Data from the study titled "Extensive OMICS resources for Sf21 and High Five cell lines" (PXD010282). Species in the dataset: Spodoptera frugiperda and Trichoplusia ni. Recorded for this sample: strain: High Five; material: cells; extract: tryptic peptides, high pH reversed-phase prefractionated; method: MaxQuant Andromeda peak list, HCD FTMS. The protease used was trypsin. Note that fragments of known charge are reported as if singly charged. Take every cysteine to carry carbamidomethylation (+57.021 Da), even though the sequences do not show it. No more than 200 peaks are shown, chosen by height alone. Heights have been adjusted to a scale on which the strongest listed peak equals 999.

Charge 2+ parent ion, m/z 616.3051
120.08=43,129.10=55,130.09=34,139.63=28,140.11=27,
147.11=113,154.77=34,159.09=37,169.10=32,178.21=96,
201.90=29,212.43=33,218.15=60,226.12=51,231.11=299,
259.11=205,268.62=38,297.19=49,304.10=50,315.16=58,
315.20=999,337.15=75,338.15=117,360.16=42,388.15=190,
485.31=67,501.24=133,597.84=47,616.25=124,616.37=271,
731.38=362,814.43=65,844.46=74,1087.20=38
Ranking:
* (-17.03)-QFEIDMGIPAK	99%
Monoisotopic mass: 1230.5955 Da
Matched intensity: 71%
Backbone bonds with an ion: 7 of 10
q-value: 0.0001
Neutral mass: 1230.596 Da
Peak assignments: 147.11 y1 | 218.15 y2 | 315.20 y3 | 485.31 y5 | 731.38 y7 | 844.46 y8 | 259.11 b2 | 388.15 b3 | 501.24 b4 | 129.10 y1-H2O | 130.09 y1-NH3 | 297.19 y3-H2O | 231.11 a2 | 360.16 a3 | 169.10 internal-PA | 304.10 internal-DMG | 120.08 Imm-F